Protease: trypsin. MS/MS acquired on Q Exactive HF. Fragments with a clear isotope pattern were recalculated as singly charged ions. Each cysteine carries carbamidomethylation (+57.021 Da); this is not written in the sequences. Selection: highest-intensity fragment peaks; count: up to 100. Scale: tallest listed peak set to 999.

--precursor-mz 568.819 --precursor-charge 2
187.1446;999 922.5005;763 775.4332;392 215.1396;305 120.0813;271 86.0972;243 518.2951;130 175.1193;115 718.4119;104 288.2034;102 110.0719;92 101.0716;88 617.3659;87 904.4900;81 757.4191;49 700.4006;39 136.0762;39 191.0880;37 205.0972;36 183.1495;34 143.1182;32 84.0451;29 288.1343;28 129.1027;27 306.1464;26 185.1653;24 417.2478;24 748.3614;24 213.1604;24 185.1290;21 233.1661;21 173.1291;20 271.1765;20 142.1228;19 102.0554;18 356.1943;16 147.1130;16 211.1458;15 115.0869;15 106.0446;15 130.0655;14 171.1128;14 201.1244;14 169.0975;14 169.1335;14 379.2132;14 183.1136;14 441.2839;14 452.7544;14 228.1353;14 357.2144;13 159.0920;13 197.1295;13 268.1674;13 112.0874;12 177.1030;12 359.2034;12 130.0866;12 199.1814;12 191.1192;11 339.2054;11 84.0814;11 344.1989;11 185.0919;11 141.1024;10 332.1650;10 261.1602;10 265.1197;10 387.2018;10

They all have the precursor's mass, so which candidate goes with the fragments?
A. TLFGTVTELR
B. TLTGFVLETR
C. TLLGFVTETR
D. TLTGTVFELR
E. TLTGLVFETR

A (TLFGTVTELR).

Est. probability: 99%
Marked peaks:
mz,ion
175.1193,y1+
288.2034,y2+
417.2478,y3+
518.2951,y4+
617.3659,y5+
718.4119,y6+
775.4332,y7+
922.5005,y8+
215.1396,b2+
271.1765,y2-NH3+
700.4006,y6-H2O+
757.4191,y7-H2O+
379.2132,y7-H2O++
904.4900,y8-H2O+
452.7544,y8-H2O++
197.1295,b2-H2O+
344.1989,b3-H2O+
187.1446,a2+
173.1291,TV-CO internal
177.1030,FG-CO internal
183.1136,TV-H2O internal
201.1244,TV internal
205.0972,FG internal
233.1661,LF-CO internal
261.1602,LF internal
288.1343,FGT-H2O internal
306.1464,FGT internal
84.0451,immonium E-H2O
86.0972,immonium L/I
102.0554,immonium E
112.0874,immonium R-NH3
120.0813,immonium F